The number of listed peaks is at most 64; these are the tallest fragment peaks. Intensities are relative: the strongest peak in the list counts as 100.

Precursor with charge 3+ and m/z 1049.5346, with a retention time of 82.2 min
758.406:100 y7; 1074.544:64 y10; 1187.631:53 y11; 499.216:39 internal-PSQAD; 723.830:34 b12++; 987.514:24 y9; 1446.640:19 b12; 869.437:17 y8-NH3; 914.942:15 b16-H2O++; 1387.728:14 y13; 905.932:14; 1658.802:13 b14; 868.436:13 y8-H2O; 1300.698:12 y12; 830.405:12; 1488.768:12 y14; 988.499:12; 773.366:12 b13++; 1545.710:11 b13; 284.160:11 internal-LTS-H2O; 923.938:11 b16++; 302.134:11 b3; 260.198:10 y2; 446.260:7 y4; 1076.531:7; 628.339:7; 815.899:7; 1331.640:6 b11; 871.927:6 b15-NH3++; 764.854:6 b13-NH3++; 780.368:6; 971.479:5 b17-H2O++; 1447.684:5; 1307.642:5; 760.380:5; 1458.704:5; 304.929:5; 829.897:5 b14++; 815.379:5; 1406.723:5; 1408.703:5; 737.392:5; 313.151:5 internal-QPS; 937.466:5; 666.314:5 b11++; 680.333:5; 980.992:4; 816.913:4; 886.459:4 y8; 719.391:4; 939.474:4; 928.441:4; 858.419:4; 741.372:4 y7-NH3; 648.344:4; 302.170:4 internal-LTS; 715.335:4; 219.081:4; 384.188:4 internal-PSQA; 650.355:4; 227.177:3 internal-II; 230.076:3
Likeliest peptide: AETSEDKDRWIDVLTSIISTQPSQADIK (confidence 99%)
Modifications: none
Monoisotopic mass: 3145.5779 Da
Error: +1.3 ppm
Bonds covered: 14 of 27
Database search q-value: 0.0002
Source protein: Uncharacterized protein (DPMN_026635, A0A9D4LRI0)
Location: 334-361
Measured neutral mass: 3145.582 Da

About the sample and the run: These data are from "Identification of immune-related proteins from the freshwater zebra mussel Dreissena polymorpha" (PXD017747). Sampled organism(s): Dreissena polymorpha. Digestion enzyme: trypsin. Tandem mass spectra were obtained on Q Exactive HF.